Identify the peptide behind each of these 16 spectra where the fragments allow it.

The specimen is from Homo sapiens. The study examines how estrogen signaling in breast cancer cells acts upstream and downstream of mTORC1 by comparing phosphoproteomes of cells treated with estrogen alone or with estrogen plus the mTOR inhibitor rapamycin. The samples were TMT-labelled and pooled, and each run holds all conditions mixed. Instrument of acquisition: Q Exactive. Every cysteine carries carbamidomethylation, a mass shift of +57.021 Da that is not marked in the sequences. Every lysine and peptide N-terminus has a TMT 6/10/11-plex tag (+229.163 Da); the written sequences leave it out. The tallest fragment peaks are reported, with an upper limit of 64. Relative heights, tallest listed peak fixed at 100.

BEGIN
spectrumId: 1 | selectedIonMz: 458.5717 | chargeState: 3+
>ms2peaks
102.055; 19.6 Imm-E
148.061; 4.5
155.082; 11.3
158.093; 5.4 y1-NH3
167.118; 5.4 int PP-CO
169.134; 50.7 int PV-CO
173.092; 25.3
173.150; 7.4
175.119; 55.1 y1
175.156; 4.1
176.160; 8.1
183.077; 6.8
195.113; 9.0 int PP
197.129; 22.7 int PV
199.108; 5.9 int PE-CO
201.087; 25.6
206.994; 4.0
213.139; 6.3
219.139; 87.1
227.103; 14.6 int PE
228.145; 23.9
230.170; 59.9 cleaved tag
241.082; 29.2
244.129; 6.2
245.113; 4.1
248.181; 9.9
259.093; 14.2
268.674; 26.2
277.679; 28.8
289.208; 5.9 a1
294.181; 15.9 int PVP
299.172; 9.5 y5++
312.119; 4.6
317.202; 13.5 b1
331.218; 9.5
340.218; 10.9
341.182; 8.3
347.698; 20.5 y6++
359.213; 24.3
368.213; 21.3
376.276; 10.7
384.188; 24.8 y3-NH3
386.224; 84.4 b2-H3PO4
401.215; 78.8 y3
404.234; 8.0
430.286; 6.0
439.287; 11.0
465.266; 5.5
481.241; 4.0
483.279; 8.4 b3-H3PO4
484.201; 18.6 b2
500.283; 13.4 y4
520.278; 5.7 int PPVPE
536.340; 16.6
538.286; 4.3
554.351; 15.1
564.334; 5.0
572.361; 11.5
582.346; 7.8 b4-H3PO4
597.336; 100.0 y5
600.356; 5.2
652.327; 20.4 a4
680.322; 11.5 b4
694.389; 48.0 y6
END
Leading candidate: SS(+79.97)PVPPVPER
Confidence in the match: near certain, 98%

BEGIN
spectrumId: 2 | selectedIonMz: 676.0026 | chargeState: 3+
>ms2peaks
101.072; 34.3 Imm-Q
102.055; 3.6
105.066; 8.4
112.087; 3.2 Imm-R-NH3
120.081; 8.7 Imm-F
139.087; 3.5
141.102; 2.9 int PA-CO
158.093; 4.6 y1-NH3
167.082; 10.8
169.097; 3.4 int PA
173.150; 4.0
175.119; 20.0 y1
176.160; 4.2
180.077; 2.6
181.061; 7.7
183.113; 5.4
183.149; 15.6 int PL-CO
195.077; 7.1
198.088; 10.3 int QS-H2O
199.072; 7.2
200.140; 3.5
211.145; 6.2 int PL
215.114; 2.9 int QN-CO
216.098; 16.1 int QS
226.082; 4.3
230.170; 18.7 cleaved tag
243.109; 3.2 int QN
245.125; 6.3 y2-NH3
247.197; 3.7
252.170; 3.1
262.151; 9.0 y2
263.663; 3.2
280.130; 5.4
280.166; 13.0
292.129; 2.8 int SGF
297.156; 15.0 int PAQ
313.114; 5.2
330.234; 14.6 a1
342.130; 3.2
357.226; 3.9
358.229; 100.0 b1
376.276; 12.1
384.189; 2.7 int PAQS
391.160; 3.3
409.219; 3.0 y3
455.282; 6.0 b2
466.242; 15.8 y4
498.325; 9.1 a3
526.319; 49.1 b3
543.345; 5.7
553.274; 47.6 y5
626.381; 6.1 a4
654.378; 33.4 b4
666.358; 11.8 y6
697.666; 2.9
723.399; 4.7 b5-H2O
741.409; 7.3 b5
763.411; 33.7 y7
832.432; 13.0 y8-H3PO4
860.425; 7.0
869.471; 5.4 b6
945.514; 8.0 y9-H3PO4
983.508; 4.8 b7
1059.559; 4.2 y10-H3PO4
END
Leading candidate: QPAQSQNLS(+79.97)PLSGFSR
Confidence in the match: near certain, 99%

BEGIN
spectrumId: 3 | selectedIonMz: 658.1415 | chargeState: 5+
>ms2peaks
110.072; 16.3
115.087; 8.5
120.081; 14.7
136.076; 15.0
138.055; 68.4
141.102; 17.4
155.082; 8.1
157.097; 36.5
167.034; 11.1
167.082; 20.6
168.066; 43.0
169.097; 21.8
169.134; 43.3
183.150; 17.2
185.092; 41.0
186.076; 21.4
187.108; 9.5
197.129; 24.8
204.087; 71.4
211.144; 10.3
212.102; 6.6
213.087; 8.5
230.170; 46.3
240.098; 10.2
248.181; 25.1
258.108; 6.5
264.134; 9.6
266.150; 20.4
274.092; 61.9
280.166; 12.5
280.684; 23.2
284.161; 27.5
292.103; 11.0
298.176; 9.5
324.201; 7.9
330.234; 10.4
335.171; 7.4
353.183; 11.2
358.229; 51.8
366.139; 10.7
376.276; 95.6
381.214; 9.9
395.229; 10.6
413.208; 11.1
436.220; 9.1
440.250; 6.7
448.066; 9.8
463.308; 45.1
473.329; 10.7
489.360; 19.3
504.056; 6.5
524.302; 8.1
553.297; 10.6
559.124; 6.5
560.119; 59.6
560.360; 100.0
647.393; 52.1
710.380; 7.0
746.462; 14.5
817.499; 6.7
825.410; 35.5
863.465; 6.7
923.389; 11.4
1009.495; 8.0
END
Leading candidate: unknown

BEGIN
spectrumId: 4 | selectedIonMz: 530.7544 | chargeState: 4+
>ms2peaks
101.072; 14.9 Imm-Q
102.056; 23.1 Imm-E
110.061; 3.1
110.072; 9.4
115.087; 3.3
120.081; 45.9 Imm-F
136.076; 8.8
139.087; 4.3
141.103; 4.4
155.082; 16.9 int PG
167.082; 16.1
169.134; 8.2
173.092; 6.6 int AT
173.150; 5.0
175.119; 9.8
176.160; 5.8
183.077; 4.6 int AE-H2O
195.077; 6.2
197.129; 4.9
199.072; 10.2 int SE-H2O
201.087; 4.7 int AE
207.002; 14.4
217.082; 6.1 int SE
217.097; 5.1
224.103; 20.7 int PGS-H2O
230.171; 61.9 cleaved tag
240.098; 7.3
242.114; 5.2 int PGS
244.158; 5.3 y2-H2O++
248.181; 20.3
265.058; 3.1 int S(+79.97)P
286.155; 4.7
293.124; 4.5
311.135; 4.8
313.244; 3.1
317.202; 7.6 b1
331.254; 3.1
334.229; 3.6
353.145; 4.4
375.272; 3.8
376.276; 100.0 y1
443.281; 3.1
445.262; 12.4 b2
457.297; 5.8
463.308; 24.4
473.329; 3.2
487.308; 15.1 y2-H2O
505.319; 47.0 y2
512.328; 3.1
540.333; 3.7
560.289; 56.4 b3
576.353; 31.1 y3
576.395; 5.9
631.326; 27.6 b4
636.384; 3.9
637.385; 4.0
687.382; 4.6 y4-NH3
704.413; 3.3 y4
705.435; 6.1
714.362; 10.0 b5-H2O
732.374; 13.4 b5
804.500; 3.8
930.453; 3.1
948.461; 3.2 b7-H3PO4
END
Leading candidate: SQDATFS(+79.97)PGSEQAEK
Confidence in the match: very likely, 90%
Also possible: SQDATFSPGS(+79.97)EQAEK, long shot, 5%

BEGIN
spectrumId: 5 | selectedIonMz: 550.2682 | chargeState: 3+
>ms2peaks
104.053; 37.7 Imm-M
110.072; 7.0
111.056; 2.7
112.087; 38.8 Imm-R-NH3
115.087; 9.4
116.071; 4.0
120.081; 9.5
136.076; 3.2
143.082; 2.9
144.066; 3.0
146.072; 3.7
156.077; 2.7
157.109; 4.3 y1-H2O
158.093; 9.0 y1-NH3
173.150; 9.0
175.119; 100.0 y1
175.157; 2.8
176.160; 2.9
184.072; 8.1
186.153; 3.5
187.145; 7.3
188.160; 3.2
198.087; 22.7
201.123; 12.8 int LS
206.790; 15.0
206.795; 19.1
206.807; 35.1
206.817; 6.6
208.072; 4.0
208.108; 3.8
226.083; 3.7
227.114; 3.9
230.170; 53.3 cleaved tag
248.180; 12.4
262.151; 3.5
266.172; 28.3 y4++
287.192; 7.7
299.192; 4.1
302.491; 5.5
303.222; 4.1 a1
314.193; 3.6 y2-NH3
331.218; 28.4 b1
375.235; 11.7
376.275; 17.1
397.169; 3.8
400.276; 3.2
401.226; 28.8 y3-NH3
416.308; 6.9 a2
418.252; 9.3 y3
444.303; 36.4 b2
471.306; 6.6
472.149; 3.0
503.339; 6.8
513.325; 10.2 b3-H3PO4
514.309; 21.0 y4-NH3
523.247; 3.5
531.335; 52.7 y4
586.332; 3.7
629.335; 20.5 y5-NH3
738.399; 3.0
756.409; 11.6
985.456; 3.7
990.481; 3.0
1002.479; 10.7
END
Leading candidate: TLS(+79.97)SSSMDLSRR
Confidence in the match: toss-up, 40%
Also possible: TLSS(+79.97)SSMDLSRR, long shot, 25%; TLSSS(+79.97)SMDLSRR, long shot, 20%; TLSSSS(+79.97)MDLSRR, long shot, 15%

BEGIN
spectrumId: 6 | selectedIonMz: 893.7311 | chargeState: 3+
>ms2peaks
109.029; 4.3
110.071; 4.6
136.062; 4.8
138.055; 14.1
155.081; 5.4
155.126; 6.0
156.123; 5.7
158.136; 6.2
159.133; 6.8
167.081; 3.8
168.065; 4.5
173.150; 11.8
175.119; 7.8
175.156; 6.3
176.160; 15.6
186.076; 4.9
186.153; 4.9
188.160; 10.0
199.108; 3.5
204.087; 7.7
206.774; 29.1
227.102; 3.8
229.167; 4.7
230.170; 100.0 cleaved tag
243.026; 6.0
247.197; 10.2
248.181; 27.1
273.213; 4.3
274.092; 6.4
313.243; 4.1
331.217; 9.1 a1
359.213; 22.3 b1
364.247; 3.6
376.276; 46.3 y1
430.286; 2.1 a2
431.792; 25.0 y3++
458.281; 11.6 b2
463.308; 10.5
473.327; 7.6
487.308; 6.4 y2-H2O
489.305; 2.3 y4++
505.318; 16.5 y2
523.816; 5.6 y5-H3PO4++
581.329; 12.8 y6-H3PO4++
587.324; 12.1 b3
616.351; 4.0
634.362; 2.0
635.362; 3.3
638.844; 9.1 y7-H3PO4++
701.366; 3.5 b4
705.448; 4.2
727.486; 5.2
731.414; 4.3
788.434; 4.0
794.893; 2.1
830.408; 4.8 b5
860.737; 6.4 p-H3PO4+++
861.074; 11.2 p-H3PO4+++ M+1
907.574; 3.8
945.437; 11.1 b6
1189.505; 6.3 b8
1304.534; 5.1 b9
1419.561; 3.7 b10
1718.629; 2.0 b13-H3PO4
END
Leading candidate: EVENEDEDDDDS(+79.97)DKEK selected as M+1
Confidence in the match: near certain, 99%

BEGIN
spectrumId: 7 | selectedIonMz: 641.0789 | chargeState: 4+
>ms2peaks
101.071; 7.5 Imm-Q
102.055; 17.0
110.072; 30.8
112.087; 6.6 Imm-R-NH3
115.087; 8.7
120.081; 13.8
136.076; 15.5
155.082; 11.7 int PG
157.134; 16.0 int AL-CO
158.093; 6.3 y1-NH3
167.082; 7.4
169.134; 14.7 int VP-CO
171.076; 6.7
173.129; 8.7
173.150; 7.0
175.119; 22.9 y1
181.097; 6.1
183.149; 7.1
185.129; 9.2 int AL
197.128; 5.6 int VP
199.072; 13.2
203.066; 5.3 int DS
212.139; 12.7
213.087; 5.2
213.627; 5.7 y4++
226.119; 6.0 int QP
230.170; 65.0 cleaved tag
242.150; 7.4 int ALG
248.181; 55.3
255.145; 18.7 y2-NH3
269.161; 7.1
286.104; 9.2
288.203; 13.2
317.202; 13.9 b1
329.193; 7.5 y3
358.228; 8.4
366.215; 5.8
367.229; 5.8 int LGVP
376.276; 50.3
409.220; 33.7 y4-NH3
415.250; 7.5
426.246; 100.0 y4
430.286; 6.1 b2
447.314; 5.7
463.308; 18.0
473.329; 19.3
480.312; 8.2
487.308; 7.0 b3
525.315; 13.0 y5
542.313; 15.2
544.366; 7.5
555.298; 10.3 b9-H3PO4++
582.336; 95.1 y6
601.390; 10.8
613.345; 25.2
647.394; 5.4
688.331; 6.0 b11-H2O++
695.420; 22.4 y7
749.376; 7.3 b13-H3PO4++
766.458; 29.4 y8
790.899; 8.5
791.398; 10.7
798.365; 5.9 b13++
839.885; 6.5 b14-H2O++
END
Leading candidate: SLGGRQPS(+79.97)DSVSDTVALGVPGPR
Confidence in the match: likely, 70%
Also possible: SLGGRQPSDS(+79.97)VSDTVALGVPGPR, long shot, 15%; SLGGRQPSDSVS(+79.97)DTVALGVPGPR, long shot, 10%

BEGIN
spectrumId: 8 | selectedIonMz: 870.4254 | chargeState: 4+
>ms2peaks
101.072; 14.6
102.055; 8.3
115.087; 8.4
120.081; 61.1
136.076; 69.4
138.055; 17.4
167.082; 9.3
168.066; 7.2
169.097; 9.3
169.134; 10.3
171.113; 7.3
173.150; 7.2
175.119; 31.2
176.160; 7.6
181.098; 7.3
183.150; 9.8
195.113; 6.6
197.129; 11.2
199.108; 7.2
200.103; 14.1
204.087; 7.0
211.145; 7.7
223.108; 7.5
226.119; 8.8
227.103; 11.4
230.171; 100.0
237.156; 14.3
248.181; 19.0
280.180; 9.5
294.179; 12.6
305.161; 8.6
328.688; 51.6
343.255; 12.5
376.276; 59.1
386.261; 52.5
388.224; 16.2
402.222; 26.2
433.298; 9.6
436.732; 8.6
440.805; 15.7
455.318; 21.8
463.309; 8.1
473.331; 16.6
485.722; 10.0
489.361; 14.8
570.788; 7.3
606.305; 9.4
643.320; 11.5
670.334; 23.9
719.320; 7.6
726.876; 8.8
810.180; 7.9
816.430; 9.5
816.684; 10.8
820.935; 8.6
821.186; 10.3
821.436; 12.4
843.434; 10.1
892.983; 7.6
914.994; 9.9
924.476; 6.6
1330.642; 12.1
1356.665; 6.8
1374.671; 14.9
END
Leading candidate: no confident match

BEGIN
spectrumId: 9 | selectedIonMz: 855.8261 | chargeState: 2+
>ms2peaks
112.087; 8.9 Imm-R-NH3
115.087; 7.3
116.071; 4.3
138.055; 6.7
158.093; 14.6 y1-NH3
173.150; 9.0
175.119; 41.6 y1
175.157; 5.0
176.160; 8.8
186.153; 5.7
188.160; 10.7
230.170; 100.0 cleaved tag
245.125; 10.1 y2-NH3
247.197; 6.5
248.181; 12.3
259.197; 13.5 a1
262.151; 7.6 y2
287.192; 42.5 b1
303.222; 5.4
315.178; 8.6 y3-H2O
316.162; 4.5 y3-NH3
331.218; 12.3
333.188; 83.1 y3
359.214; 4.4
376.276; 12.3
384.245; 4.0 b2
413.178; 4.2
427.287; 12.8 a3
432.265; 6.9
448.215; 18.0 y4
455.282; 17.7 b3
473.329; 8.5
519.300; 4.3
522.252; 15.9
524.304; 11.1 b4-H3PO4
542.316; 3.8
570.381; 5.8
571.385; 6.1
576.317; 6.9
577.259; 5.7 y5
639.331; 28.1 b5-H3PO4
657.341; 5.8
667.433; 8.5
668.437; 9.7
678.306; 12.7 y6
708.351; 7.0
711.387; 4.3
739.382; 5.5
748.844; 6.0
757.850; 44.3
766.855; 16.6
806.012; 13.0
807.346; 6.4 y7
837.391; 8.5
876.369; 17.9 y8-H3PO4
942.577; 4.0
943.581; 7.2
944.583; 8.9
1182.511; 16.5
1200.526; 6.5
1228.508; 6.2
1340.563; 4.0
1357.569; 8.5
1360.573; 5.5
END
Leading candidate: GPAS(+79.97)DS(+79.97)ETEDASR
Confidence in the match: near certain, 99%

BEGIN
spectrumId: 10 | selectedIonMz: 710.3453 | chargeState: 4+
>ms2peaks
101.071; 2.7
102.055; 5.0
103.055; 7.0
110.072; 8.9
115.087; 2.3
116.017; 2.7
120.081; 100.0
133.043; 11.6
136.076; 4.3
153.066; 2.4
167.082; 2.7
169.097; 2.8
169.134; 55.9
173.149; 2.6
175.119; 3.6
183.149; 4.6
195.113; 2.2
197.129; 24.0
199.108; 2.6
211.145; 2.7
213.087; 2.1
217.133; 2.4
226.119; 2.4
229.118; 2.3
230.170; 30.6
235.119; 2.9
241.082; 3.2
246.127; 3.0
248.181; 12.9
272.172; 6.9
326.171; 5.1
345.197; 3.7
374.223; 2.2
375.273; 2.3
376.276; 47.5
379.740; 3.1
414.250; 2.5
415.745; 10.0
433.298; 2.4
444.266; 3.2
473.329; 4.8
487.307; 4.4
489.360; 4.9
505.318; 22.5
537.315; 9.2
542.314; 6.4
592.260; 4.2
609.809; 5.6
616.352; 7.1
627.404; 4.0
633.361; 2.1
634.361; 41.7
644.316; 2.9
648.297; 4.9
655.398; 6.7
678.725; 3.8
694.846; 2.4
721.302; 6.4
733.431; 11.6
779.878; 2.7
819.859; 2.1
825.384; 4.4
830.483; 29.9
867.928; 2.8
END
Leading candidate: no reliable match

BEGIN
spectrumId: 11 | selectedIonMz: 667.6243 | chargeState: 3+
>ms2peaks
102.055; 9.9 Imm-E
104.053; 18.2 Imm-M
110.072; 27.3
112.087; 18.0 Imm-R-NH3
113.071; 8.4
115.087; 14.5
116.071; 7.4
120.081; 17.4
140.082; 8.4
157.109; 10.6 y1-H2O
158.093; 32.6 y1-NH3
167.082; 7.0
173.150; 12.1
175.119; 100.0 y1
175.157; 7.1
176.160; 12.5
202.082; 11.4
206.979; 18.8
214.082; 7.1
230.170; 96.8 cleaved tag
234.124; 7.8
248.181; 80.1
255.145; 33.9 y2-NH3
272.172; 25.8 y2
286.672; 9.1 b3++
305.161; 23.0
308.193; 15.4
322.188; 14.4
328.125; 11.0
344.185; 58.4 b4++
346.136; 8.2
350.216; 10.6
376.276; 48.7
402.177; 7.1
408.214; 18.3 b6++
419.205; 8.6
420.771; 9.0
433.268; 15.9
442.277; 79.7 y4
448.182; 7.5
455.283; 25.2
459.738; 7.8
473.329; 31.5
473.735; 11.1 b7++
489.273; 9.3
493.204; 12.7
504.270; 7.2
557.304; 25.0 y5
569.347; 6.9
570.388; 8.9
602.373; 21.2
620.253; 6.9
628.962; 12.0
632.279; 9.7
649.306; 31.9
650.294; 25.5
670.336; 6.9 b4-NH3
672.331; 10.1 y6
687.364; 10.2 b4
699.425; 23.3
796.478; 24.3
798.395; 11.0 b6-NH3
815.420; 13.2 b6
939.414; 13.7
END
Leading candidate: RGEDAGMSS(+79.97)EDDGLPR
Confidence in the match: toss-up, 55%
Also possible: RGEDAGMS(+79.97)SEDDGLPR, toss-up, 45%

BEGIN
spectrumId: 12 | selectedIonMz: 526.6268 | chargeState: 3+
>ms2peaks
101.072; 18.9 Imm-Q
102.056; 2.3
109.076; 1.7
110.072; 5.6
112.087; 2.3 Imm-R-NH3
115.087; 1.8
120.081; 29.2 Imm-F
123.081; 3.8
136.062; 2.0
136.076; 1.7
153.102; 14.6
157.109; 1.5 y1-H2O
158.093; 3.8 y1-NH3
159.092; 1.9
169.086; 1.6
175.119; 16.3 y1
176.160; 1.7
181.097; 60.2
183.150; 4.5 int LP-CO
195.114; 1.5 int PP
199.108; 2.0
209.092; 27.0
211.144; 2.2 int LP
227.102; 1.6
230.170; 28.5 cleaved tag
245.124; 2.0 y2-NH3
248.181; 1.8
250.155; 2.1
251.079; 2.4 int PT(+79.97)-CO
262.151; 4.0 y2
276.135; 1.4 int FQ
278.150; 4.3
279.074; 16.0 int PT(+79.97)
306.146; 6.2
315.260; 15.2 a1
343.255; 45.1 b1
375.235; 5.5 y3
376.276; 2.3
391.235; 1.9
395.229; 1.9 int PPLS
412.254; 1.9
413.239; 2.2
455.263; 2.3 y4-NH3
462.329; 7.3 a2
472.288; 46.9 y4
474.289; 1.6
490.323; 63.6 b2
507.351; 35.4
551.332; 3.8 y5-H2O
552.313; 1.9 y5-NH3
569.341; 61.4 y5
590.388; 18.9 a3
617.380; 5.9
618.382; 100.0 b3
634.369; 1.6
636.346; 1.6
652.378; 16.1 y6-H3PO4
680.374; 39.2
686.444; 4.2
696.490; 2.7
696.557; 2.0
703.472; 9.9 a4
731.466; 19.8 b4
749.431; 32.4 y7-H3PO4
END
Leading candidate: LFQLPT(+79.97)PPLSR
Confidence in the match: near certain, 99%

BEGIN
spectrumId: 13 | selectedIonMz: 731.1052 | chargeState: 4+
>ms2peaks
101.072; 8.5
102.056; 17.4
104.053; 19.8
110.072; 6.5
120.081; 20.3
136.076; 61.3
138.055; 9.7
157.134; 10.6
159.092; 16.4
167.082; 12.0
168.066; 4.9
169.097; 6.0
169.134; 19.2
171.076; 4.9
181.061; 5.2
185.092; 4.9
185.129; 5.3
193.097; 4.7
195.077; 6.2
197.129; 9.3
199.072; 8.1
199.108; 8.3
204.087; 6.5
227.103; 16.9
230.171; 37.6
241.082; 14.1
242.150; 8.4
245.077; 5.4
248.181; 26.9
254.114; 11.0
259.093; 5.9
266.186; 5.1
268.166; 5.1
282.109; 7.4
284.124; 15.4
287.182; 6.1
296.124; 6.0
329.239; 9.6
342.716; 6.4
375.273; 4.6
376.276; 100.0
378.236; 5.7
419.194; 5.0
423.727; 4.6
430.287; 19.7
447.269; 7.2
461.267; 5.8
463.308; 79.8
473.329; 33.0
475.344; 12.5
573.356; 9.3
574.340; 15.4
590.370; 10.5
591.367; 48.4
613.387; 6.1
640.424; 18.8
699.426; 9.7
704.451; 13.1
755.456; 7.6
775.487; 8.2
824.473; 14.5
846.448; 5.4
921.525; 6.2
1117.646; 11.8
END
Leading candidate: unknown

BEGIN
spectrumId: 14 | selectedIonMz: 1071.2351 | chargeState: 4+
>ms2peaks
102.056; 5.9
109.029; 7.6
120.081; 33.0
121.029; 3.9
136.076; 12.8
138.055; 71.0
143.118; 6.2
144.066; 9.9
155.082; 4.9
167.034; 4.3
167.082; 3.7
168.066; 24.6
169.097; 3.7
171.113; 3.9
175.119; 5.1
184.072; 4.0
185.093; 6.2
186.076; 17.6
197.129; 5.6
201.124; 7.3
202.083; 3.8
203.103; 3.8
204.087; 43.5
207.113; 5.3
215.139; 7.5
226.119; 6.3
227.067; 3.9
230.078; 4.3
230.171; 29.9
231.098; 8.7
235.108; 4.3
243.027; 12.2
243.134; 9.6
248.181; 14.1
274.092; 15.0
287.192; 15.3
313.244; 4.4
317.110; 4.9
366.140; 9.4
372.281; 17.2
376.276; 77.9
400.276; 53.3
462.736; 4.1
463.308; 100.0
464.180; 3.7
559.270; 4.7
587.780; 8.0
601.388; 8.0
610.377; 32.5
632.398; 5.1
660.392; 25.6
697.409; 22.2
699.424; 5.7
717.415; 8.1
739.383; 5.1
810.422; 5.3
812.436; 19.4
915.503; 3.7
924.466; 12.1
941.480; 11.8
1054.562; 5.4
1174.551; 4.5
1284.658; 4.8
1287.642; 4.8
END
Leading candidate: unassigned

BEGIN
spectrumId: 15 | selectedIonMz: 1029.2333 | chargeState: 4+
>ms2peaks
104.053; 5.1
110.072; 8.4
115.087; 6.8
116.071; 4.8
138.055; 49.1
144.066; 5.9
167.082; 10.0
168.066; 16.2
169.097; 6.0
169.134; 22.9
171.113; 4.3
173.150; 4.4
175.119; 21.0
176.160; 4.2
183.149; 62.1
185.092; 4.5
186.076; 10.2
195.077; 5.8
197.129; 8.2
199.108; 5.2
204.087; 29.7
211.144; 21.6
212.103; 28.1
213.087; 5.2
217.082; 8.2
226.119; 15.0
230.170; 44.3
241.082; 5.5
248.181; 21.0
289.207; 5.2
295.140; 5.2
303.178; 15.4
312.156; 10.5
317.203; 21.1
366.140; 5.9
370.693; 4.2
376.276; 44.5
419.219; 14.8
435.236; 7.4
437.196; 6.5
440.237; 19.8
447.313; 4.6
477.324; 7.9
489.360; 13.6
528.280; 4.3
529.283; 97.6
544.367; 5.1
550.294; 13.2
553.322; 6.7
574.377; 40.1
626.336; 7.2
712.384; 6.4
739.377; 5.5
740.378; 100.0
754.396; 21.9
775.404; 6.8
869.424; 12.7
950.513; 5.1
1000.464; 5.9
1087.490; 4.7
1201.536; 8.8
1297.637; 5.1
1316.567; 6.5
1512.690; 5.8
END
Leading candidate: unassigned

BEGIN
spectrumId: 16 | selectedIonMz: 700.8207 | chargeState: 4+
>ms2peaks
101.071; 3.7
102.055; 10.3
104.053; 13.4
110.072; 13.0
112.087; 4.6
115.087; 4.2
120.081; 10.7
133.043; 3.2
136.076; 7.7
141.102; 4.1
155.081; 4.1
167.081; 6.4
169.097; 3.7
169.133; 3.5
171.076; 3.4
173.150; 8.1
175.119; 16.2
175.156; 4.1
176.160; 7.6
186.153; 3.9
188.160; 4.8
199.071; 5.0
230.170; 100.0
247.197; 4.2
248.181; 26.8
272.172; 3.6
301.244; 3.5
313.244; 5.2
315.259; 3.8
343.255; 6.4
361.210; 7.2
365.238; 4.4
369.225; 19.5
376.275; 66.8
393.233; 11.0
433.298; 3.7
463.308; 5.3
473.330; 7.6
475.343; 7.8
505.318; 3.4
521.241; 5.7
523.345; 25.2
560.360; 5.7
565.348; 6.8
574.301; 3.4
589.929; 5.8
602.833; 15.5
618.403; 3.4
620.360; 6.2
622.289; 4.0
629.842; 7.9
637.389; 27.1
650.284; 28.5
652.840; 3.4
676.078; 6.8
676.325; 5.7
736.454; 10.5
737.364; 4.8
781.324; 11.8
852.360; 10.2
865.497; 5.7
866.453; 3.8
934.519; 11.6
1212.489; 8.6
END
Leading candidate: not identified